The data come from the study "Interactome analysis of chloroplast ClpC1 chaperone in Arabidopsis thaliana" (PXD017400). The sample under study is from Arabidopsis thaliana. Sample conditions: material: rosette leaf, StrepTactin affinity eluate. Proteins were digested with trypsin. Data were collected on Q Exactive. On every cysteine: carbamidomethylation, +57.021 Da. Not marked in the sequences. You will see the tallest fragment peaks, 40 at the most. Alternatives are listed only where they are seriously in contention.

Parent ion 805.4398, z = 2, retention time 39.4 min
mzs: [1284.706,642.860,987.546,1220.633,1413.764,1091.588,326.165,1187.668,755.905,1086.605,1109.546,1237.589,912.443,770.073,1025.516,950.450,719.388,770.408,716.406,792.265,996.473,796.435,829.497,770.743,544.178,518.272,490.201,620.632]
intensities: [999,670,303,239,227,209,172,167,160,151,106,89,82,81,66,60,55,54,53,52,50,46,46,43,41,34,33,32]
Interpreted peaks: 987.55 [y8] | 1086.61 [y9] | 1187.67 [y10] | 1284.71 [y11] | 642.86 [y11²⁺] | 1413.76 [y12] | 755.91 [y13²⁺] | 326.17 [b3] | 1109.55 [b10] | 1237.59 [b11] | 796.44 [p-H2O²⁺]
Peptide call: VPEPTVDET(fo)IQILK
Confidence in the match: more likely than not, 75%
Other possibilities: none of these (less likely, 25%)